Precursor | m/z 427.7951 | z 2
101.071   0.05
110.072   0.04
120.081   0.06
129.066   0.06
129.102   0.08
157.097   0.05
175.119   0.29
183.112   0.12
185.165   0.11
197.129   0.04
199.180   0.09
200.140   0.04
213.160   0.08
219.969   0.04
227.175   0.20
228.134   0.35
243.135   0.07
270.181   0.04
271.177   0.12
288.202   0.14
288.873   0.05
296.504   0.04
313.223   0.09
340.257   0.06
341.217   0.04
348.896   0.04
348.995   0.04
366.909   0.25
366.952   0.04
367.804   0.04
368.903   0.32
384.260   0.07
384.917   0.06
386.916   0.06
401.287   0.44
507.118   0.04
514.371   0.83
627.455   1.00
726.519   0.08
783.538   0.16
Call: AGVLLLLR, very high
PTMs: none
Calculated monoisotopic mass: 853.5749 Da
Share of listed intensity explained: 77%
Backbone bonds with an ion: 7 of 7
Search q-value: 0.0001
Source protein: Thioredoxin domain-containing protein 16 (TXNDC16, Q9P2K2)
Taxon: Homo sapiens
Peak annotations: 101.07 = a2, 129.07 = b2, 129.10 = internal GV-28, 157.10 = internal GV, 175.12 = y1, 185.17 = internal VL-28, 199.18 = internal LL-28, 200.14 = a3, 213.16 = internal VL, 227.18 = internal LL, 228.13 = b3, 270.18 = internal GVL, 271.18 = y2-17, 288.20 = y2, 313.22 = a4, 340.26 = internal LLL, 341.22 = b4, 384.26 = y3-17, 401.29 = y3, 514.37 = y4, 627.46 = y5, 726.52 = y6, 783.54 = y7

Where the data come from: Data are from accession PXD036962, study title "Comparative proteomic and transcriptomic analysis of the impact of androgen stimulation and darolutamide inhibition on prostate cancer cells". The sample was obtained from Homo sapiens. Conditions of this sample: strain: VCaP; material: prostate cancer cell line. Proteolytic enzyme: trypsin. MS/MS on Q Exactive Plus, fragmentation by HCD.